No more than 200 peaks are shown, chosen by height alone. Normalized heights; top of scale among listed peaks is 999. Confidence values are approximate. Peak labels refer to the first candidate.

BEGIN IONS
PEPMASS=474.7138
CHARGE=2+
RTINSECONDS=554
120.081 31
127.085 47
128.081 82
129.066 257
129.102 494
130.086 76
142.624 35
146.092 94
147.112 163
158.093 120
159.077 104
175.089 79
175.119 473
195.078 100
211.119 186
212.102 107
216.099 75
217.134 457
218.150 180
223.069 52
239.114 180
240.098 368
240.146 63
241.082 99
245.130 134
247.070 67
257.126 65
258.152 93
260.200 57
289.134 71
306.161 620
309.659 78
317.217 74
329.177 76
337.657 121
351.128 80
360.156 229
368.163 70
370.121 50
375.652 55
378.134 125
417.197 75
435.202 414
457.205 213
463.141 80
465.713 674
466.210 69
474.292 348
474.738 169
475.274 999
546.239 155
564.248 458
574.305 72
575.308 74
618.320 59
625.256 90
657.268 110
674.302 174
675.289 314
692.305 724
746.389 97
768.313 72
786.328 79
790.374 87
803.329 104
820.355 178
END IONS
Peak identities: 175.119 -> y1, 306.161 -> y2, 435.202 -> y3, 564.248 -> y4, 692.305 -> y5, 820.355 -> y6, 257.126 -> b2, 158.093 -> y1-NH3, 289.134 -> y2-NH3, 417.197 -> y3-H2O, 546.239 -> y4-H2O, 674.302 -> y5-H2O, 675.289 -> y5-NH3, 337.657 -> y5-H2O(2+), 803.329 -> y6-NH3, 239.114 -> b2-H2O, 240.098 -> b2-NH3, 368.163 -> b3-NH3, 625.256 -> b5-H2O, 465.713 -> prec-H2O(2+)
Putative peptide: QQQEEMR
Est. probability: 99%
Chemical formula: C36H61N13O15S
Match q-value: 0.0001
Stretches of unproven order: none

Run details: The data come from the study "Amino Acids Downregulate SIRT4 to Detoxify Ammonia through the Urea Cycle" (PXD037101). Organism of origin: Mus musculus. Sample conditions: material: liver; extract: carbamyl-lysine peptide immunoenrichment. The proteins underwent trypsin digestion. Setup: Orbitrap Fusion Lumos, HCD.